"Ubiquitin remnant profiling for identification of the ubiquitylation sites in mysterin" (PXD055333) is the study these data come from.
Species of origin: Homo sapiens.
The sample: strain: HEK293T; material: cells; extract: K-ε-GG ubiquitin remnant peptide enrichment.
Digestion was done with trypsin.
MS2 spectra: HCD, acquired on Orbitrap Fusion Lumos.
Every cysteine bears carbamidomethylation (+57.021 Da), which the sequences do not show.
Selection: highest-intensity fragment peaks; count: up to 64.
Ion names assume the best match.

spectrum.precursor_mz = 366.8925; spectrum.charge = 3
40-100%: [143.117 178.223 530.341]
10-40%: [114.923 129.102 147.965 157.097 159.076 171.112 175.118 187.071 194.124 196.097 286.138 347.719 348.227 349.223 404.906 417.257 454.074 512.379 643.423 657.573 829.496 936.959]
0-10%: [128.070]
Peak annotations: int. VG-CO 129.102; a2 143.117; int. VG 157.097; int. GE-CO 159.076; b2 171.112; y1 175.118; int. GE 187.071; int. VGE 286.138; y2 417.257; y3 530.341; y4 643.423; y6 829.496
Rank 1: GLVGEIIK(gg)R (high)
Calculated mass: 1097.6557 Da | Mass error: -0.0 ppm | Matched intensity: 59% | Backbone bonds with an ion: 6 of 8 | Observed mass: 1097.656 Da